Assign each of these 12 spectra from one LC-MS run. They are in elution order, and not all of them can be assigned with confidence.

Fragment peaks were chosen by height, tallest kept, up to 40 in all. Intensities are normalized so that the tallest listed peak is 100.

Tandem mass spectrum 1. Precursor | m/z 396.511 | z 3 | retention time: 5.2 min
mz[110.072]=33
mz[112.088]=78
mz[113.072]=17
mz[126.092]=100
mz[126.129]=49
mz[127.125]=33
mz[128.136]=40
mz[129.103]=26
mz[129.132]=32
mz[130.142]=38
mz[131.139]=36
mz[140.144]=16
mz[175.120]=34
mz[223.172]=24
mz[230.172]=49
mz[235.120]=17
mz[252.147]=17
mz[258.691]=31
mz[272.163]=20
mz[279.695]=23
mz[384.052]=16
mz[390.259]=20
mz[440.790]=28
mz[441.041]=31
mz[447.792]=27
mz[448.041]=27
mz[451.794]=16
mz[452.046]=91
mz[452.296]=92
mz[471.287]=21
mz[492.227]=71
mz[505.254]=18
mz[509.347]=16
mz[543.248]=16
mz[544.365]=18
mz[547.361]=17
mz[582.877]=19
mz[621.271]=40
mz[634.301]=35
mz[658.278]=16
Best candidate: TDVK[Malonyl]DHAC[Carbamidomethyl]R
Certainty: medium, 70%
Also possible: other, very low, 30%
Peaks accounted for:
immonium H	110.07
immonium R-NH3	112.09
y1	175.12
y4	543.25
y5	658.28

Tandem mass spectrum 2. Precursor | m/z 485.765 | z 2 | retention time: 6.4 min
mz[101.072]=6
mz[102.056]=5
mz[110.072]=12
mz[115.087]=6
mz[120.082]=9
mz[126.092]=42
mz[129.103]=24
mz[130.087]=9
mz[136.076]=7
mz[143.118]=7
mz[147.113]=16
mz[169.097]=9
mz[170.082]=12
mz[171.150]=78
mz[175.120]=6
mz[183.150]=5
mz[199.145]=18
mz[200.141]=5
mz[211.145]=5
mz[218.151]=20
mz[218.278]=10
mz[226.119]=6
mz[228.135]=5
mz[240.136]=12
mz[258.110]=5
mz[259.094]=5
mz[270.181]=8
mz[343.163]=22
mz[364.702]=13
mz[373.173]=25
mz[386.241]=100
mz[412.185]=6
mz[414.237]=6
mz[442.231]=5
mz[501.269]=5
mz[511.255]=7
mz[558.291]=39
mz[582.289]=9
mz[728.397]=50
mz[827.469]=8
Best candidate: VVK[Malonyl]GDPAAK
Certainty: fairly high, 95%
Peaks accounted for:
y1-H2O	129.10
y1-NH3	130.09
y1	147.11
internal PA	169.10
a2	171.15
b2	199.15
y2-H2O	200.14
y2	218.15
internal PAA	240.14
y4	386.24
y5	501.27
y6	558.29

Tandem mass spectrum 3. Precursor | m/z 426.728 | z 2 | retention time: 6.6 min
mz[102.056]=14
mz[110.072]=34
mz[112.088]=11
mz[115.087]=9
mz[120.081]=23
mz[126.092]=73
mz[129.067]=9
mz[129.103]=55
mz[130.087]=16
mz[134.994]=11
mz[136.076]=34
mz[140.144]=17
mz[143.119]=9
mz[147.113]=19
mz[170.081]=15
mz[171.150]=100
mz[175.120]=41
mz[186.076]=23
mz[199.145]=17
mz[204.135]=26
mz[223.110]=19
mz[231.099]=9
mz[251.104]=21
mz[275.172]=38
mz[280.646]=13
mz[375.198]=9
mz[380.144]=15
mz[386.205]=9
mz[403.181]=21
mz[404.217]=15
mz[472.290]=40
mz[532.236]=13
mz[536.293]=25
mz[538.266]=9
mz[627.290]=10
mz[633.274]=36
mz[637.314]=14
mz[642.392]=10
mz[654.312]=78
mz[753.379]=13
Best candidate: VVSYEAGK
Certainty: high, 98%
Peaks accounted for:
immonium E	102.06
y1-H2O	129.10
y1-NH3	130.09
immonium Y	136.08
y1	147.11
a2	171.15
b2	199.15
y2	204.14
y3	275.17
internal SYE	380.14
y4-H2O	386.21
y4	404.22
y6	654.31
y7	753.38

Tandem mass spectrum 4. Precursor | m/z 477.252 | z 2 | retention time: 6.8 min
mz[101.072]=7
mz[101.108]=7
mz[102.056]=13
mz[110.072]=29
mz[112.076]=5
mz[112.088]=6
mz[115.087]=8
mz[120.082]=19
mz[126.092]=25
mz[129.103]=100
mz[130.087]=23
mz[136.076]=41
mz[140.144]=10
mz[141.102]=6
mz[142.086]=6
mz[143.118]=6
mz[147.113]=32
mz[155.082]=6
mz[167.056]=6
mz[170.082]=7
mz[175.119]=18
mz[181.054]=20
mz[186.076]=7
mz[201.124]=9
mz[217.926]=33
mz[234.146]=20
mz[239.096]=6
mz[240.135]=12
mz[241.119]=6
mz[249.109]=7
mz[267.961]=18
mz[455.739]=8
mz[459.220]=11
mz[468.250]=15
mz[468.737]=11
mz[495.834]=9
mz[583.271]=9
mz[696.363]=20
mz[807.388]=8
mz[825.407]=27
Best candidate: KEIDSFSK
Certainty: high, 98%
Peaks accounted for:
a1	101.11
immonium E	102.06
immonium F	120.08
y1-H2O	129.10
y1-NH3	130.09
y1	147.11
y2	234.15
b2-H2O	240.14
b2-NH3	241.12
y4	468.25
precursor-NH3++	468.74
y5	583.27
y6	696.36
b7	807.39
y7	825.41

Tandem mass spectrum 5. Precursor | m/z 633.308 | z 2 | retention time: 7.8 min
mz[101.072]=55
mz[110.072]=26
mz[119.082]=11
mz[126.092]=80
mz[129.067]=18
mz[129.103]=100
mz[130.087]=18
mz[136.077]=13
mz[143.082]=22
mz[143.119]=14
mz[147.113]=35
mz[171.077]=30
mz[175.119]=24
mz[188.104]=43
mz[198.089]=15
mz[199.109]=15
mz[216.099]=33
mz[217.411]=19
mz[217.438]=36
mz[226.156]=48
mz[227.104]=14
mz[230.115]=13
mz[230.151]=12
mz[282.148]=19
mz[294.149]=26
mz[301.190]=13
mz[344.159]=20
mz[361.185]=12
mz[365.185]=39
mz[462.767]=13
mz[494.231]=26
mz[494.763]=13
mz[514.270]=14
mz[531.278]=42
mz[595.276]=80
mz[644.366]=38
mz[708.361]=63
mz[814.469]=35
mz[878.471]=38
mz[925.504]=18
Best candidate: NTQK[Malonyl]ITEAM[Oxidation]K
Certainty: high, 99%
Peaks accounted for:
immonium Q	101.07
y1-H2O	129.10
y1-NH3	130.09
y1	147.11
a2	188.10
b2-H2O	198.09
b2	216.10
y2-CH4SO	230.15
y2	294.15
y3-CH4SO	301.19
b3	344.16
y3	365.19
y4	494.23
y5-CH4SO	531.28
y5	595.28
y6-CH4SO	644.37
y6	708.36

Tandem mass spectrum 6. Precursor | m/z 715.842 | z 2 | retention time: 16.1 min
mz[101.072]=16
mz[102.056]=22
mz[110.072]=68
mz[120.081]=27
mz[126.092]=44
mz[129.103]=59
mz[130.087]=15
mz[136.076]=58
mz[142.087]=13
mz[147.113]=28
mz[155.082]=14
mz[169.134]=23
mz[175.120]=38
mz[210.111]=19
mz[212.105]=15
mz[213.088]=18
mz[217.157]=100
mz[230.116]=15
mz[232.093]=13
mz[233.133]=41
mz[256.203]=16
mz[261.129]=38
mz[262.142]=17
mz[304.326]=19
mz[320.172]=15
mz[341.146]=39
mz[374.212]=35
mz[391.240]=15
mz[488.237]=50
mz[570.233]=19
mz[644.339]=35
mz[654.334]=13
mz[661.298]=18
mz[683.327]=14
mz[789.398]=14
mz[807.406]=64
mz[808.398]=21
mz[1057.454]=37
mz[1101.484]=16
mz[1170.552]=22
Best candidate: no confident match

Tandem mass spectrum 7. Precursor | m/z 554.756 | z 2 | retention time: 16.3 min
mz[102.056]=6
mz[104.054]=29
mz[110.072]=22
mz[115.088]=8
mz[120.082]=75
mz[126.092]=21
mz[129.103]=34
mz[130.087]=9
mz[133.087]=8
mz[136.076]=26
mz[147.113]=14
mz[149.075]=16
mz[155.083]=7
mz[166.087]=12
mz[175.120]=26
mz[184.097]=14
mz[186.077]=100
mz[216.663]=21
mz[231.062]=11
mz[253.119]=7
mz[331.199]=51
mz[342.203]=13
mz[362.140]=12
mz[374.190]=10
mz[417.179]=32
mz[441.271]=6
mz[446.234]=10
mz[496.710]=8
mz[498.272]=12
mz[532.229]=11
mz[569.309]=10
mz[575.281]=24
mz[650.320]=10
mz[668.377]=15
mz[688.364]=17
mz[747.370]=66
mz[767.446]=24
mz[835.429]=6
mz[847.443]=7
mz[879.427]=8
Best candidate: M[Oxidation]K[Malonyl]PGFDPSK
Certainty: fairly high, 90%
Peaks accounted for:
immonium M	104.05
immonium F	120.08
y1-H2O	129.10
y1-NH3	130.09
y1	147.11
y3	331.20
b2	362.14
y7++	374.19
internal PGFD	417.18
y5-H2O	575.28
y6	650.32
y7	747.37

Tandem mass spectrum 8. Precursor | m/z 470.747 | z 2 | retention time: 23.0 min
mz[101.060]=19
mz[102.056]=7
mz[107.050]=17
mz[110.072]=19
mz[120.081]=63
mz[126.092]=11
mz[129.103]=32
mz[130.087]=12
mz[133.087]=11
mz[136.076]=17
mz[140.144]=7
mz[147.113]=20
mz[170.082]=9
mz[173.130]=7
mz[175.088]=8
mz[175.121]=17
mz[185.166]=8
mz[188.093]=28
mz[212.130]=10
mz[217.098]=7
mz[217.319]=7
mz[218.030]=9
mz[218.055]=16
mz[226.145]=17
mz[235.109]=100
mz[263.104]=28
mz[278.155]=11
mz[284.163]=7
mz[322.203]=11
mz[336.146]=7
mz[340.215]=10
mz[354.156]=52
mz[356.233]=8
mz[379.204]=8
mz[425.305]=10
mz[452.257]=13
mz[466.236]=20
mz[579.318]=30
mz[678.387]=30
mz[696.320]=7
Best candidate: DFVLSTMK
Certainty: high, 98%
Peaks accounted for:
immonium F	120.08
y1-H2O	129.10
y1-NH3	130.09
y1	147.11
a2	235.11
b2	263.10
y2	278.16
y3	379.20
y4	466.24
y5	579.32
y6	678.39

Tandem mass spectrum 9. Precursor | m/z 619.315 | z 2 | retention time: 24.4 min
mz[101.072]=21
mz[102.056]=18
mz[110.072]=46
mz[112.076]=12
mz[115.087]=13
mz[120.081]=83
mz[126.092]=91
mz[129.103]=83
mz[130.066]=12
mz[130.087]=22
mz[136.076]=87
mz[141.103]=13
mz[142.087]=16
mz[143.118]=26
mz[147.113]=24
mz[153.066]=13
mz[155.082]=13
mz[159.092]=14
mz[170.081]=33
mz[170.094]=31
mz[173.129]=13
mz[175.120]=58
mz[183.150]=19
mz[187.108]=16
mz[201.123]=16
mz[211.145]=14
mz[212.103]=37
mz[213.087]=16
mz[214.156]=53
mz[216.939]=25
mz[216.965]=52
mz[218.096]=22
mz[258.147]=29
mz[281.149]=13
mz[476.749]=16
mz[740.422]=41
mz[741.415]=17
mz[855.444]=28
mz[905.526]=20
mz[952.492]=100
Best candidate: K[Malonyl]APDAFYALR
Certainty: medium, 80%
Also possible: other, very low, 20%
Peaks accounted for:
immonium F	120.08
immonium Y	136.08
y1	175.12
a1	187.11
a2	258.15
y8++	476.75
y6	740.42
y6 isotope	741.42
y7	855.44
y8	952.49

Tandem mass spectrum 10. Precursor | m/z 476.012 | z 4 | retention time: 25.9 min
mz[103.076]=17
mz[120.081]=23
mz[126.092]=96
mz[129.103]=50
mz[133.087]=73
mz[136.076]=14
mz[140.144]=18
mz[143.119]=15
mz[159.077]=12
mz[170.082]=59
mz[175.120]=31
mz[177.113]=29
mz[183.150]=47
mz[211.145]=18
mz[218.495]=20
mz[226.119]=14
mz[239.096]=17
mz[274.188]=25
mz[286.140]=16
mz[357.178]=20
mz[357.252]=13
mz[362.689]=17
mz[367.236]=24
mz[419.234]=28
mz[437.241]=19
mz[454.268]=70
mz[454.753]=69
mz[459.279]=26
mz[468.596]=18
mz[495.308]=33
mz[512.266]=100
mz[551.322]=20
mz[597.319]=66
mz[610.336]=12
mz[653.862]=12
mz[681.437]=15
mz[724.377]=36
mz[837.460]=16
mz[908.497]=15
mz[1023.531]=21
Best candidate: unassigned

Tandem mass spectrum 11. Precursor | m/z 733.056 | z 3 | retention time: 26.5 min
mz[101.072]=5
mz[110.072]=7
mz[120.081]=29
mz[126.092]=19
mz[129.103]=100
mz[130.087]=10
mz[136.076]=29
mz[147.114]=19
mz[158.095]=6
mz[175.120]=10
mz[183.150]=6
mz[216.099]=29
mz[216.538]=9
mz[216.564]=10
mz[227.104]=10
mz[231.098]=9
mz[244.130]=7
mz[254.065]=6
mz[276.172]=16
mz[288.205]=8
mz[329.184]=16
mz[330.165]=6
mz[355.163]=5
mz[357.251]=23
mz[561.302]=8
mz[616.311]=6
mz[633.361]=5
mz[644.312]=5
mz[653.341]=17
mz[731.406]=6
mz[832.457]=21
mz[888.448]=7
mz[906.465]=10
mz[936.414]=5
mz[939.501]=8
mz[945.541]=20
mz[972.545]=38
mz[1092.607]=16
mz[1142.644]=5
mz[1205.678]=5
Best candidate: FKTEVYDKK[Malonyl]PELFEPLK
Certainty: low, 45%
Also possible: FKTEVYDK[Malonyl]KPELFEPLK, low, 40%; other, very low, 15%
Peaks accounted for for the first candidate:
immonium F	120.08
y1-H2O	129.10
y1-NH3	130.09
immonium Y	136.08
y1	147.11
b2	276.17
internal TEV	330.17
y3	357.25
y5	633.36
y8	972.55

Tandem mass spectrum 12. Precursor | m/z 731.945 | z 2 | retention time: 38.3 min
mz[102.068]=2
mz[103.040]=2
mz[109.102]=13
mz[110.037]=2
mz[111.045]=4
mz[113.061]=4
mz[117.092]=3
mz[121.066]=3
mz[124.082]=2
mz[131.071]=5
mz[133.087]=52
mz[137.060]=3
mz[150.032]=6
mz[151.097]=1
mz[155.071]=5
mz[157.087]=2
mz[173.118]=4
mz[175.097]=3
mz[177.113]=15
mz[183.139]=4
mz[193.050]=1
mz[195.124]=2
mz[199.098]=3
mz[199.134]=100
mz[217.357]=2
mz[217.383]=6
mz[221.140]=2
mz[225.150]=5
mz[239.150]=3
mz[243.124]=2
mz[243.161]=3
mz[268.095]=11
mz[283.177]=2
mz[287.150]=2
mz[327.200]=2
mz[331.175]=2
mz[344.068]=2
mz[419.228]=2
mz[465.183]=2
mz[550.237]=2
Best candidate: no reliable match

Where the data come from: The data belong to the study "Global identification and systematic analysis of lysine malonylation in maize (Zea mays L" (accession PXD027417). The sample originates from Zea mays. Urea extraction of leaf protein, TCA precipitation, trypsin digestion, high-pH reversed-phase fractionation, anti-malonyllysine antibody enrichment; EASY-nLC 1000 nanoLC with Q Exactive Plus, data-dependent MS/MS. Experimental condition: strain: Qingnong-11; material: young leaves; time: four-leaf stage; setting: greenhouse, 25 °C; extract: anti-malonyllysine antibody enrichment of tryptic peptides. Enzyme: trypsin. MS2 spectra: HCD, acquired on Q Exactive Plus.